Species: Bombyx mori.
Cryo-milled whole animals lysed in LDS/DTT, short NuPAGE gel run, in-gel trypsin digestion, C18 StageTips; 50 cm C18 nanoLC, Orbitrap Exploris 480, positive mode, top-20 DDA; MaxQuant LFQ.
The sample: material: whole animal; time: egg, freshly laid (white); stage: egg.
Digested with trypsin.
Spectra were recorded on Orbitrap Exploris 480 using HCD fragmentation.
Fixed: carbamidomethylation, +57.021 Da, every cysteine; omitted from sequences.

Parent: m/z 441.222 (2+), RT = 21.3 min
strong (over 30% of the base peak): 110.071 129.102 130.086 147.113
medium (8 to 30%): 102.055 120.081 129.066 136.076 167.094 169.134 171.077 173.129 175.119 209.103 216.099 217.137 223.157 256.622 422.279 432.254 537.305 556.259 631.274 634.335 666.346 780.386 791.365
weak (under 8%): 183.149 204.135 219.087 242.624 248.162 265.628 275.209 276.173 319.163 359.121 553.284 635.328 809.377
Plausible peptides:
1. TNEDFKK (99%)
PTMs: none; Backbone bonds with an ion: 6 of 6; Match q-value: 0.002; Protein match: AAA+ ATPase domain-containing protein (A0A8R2DKH8); Protein's organism: Bombyx mori; Measured neutral mass: 880.429 Da; Residues the ladder does not order: none
Assigned peaks: y1 = 147.113, y2 = 275.209, y3 = 422.279, y4 = 537.305, y5 = 666.346, y6 = 780.386, b2 = 216.099, y1-H2O = 129.102, y1-NH3 = 130.086, internal-NED = 359.121, Imm-E = 102.055, Imm-F = 120.081